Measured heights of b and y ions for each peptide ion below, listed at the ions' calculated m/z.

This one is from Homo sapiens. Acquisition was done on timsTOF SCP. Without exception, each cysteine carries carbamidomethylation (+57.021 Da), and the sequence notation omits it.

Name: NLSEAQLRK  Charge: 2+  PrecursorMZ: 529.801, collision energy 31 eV
228.134 (38) [b2] 315.166 (53) [b3]
416.298 (52) [y3] 544.357 (100) [y4]
615.394 (46) [y5] 744.436 (74) [y6]
831.468 (78) [y7] 944.552 (48) [y8]

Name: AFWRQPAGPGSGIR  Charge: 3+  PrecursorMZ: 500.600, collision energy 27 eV
432.257 (77) [y4] 489.278 (100) [y5]
561.293 (43) [b4] 586.331 (78) [y6]
641.344 (92) [y12²⁺] 643.352 (39) [y7]
689.352 (53) [b5] 857.442 (67) [b7]

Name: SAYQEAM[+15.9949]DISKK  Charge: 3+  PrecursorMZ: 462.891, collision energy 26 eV
275.208 (40) [y2] 322.140 (56) [b3]
362.240 (22) [y3] 404.715 (36) [y7²⁺]
469.237 (39) [y8²⁺] 475.324 (45) [y4]
533.266 (57) [y9²⁺] 579.241 (24) [b5]
590.351 (47) [y5] 614.798 (100) [y10²⁺]
650.278 (29) [b6] 737.386 (41) [y6]
808.423 (20) [y7] 937.466 (27) [y8]
1065.525 (27) [y9]

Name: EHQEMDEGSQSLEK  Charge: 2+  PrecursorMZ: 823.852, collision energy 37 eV
604.330 (72) [y5] 655.250 (77) [b5]
748.384 (23) [y7] 770.277 (61) [b6]
877.426 (100) [y8] 1252.536 (51) [y11]
1380.595 (46) [y12]

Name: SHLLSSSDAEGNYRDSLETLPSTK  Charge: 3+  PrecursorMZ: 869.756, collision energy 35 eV
225.098 (58) [b2] 338.182 (100) [b3]
451.266 (32) [b4] 538.298 (7) [b5]
625.330 (57) [b6] 827.389 (58) [b8]
890.939 (70) [y16²⁺] 991.969 (45) [y18²⁺]
1035.485 (31) [y19²⁺] 1079.001 (35) [y20²⁺]
1192.085 (79) [y22²⁺]

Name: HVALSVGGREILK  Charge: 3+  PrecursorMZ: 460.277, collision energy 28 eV
237.135 (66) [b2] 260.197 (54) [y2]
308.172 (100) [b3] 386.737 (73) [y7²⁺]
421.256 (53) [b4] 436.272 (93) [y8²⁺]
439.254 (67) [b9²⁺] 479.788 (68) [y9²⁺]
503.775 (99) [b10²⁺] 508.288 (51) [b5]
536.330 (67) [y10²⁺] 560.317 (77) [b11²⁺]
571.848 (67) [y11²⁺] 616.859 (72) [b12²⁺]
621.382 (80) [y12²⁺] 658.425 (49) [y5]
715.446 (59) [y6] 772.468 (46) [y7]
871.536 (25) [y8] 958.568 (36) [y9]

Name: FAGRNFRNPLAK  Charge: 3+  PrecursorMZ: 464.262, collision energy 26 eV
218.150 (24) [y2] 219.113 (10) [b2]
331.234 (18) [y3] 425.228 (29) [b7²⁺]
428.287 (13) [y4] 480.275 (30) [y8²⁺]
482.249 (100) [b8²⁺] 530.775 (32) [b9²⁺]
546.278 (17) [b5] 558.325 (5) [y9²⁺]
586.836 (34) [y10²⁺] 587.317 (44) [b10²⁺]
622.355 (31) [y11²⁺] 622.836 (52) [b11²⁺]
693.347 (10) [b6]

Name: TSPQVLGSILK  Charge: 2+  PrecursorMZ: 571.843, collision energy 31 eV
260.197 (100) [y2] 414.198 (81) [b4]
460.313 (56) [y4] 513.267 (11) [b5]
517.334 (88) [y5] 630.419 (61) [y6]
729.487 (99) [y7] 857.545 (71) [y8]
954.598 (43) [y9]